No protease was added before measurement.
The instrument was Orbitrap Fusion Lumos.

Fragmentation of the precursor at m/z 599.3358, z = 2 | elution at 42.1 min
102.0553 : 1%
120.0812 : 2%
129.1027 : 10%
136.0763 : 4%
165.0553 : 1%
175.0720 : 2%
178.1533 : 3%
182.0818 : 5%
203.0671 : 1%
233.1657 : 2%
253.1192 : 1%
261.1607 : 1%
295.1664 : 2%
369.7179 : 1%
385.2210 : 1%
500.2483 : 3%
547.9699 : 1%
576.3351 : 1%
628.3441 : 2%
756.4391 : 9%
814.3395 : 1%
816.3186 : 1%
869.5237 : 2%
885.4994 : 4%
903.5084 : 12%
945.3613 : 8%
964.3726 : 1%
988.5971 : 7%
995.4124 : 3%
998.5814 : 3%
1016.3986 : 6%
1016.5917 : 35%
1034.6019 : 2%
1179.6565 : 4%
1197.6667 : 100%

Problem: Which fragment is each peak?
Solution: 120.0812 [immonium F]; 136.0763 [immonium Y]; 182.0818 [y1+]; 295.1664 [y2+]; 369.7179 [b6-H2O++]; 385.2210 [b3+]; 500.2483 [b4+]; 628.3441 [b5+]; 756.4391 [b6+]; 885.4994 [b7-H2O+]; 903.5084 [b7+]; 988.5971 [a8+]; 998.5814 [b8-H2O+]; 1016.5917 [b8+]; 1197.6667 [precursor+]

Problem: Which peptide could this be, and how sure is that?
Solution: RLDDKKFLY (prob. 0.99)

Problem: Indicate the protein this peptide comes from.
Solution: Protein TASOR (TASOR, Q9UK61), residues 581 to 589.

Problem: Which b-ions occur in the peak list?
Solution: b3, b4, b5, b6, b7 and b8.

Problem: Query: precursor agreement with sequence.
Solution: Calc. m/z 599.3350, error +1.4 ppm.

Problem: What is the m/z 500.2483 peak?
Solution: The peak at m/z 500.2483 is assigned to b4+, which represents the first 4 residues (RLDD), charge 1+.